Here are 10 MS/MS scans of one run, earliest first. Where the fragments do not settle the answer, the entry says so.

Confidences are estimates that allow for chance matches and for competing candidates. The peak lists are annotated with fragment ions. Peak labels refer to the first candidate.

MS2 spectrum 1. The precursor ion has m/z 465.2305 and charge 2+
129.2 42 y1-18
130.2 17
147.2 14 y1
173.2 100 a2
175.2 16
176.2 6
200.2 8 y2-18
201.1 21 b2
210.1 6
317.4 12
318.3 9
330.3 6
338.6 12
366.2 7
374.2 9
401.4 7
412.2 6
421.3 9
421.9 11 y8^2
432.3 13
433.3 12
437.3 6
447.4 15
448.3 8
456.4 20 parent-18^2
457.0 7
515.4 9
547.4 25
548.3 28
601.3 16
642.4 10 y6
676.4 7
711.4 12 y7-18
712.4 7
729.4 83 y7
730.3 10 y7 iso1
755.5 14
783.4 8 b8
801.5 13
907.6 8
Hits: {"SLSTEATAK plus a sodium ion in place of a proton (+21.982 Da), site not determined": "fairly high"}

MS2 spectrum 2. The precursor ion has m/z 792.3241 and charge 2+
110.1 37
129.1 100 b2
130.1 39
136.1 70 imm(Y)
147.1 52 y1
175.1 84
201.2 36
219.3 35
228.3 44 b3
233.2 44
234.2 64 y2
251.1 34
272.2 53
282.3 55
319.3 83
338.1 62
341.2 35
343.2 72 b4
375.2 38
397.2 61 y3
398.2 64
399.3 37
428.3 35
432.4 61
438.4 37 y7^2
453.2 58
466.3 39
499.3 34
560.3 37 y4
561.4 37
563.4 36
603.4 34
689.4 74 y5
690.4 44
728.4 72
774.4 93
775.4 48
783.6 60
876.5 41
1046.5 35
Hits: {"AGVDMSM[+15.9949]ADEYYSK via the M+1 peak": "fairly high", "AGVDM[+15.9949]SMADEYYSK via the M+1 peak": "very low"}

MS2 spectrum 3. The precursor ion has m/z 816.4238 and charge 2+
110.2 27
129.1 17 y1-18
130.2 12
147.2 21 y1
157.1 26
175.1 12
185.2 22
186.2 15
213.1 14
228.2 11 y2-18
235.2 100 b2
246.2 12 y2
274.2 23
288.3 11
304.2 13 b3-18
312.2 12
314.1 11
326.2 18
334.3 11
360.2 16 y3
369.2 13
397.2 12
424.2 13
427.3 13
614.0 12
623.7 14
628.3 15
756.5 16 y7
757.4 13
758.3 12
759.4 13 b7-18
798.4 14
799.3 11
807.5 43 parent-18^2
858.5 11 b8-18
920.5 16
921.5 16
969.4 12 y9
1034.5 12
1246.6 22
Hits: {"HPSEIVNVGD[-18.0106]EINVK": "very low", "HPS[-18.0106]EIVNVGDEINVK": "very low", "HPSEIVNVGDE[-18.0106]INVK": "very low"}

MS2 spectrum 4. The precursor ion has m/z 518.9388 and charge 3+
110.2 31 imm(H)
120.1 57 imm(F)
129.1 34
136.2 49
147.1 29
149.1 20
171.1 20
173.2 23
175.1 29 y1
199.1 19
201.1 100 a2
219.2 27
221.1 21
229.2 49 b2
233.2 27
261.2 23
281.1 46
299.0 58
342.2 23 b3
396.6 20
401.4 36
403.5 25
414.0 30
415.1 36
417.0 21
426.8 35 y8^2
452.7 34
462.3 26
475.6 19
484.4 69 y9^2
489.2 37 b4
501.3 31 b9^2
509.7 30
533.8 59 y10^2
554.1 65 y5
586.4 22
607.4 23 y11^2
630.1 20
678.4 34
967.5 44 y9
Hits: {"DILFVN[+0.9840]GQIHNAGR": "medium", "DILFVN[+0.9840]GQLHNAGR": "very low"}

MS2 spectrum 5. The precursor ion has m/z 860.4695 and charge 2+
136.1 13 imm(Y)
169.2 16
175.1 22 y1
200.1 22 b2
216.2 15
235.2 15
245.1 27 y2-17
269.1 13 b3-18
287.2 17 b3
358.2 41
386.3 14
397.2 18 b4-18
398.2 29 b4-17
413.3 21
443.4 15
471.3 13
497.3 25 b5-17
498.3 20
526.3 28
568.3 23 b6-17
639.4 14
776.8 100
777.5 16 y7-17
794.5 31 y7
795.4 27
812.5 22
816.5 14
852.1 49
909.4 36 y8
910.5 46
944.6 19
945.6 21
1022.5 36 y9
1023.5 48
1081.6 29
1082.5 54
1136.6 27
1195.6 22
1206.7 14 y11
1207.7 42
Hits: {"KASQVAILN[+0.9840]ANYIASR": "fairly high", "KASQVAILNAN[+0.9840]YIASR": "very low"}

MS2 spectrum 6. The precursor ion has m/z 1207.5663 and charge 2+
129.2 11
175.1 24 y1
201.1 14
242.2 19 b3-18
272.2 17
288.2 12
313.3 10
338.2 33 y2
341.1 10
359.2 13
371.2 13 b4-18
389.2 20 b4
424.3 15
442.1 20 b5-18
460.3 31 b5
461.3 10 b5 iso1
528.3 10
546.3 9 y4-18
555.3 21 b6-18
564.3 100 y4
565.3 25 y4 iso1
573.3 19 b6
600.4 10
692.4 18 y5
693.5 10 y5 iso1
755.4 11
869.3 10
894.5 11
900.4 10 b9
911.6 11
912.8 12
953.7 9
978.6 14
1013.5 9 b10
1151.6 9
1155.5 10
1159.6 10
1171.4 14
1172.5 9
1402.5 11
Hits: {"TSAEALQQAIDDNFW[+31.9898]KPEYR": "fairly high"}

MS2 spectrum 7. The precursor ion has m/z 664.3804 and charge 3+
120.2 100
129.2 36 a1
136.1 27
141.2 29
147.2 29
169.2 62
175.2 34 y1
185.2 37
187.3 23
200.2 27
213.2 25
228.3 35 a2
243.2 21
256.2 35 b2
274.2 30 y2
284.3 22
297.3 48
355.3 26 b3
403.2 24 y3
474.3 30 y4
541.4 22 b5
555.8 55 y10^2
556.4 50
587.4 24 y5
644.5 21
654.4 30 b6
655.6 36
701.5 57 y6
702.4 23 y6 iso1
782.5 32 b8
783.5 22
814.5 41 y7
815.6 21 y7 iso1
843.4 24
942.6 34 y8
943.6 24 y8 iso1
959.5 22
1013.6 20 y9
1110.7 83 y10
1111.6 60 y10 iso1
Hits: {"K[+27.9949]VVADIAGVPAQINIAEVR": "medium", "[+27.9949]-KVVADIAGVPAQINIAEVR": "very low"}

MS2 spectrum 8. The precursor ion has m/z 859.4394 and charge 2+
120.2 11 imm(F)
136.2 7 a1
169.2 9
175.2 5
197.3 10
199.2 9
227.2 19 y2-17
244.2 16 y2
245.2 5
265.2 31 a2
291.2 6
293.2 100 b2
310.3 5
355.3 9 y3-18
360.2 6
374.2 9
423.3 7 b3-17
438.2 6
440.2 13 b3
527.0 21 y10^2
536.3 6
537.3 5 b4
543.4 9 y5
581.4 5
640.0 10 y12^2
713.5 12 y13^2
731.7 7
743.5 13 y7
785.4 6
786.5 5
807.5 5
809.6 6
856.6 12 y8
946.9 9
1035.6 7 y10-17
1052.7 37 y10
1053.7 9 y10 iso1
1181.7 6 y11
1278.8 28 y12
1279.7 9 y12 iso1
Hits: {"M[+31.9898]EFPEPVISIAVEPK": "fairly high"}

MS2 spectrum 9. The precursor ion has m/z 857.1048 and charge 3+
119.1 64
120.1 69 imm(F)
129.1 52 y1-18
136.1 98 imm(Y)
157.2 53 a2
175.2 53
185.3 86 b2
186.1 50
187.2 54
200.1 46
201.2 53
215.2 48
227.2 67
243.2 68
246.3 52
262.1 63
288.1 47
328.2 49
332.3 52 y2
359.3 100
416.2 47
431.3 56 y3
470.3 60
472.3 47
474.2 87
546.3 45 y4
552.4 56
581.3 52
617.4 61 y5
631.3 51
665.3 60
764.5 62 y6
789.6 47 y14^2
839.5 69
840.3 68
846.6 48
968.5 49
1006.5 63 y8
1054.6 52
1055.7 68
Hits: {"LAEGEEYTVGQSISVELFADVK[+57.0215]K": "low"}

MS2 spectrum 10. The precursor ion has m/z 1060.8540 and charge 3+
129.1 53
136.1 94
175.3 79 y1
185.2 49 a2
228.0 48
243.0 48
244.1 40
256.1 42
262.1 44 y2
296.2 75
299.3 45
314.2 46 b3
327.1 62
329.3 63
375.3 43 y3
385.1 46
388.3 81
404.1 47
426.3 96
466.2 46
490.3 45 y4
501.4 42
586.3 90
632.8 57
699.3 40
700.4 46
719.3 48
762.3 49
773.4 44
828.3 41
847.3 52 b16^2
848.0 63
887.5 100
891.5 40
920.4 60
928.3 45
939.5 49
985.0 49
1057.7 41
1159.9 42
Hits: {"IVTFN[+0.9840]GDKEEAC[+57.0215]AGEAITLVLNDDIDISR via the M+1 peak": "low", "IVTFDGDKEEAC[+57.0215]AGEAITLVLNDDIDISR via the M+1 peak": "very low"}

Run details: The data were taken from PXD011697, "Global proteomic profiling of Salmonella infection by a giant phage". The study asks whether mass spectrometry can characterise the proteome of the giant Salmonella phage SPN3US during liquid infection of Salmonella Typhimurium. Cultures were infected with phage or mock-infected with buffer and sampled at several time points after infection. Whole-cell proteins were separated by SDS-PAGE and each lane was cut into slices for LC-MS/MS. The proteins underwent trypsin digestion. Spectra were acquired on Orbitrap Fusion Lumos. The fragment scans are low resolution (about ±0.5 m/z).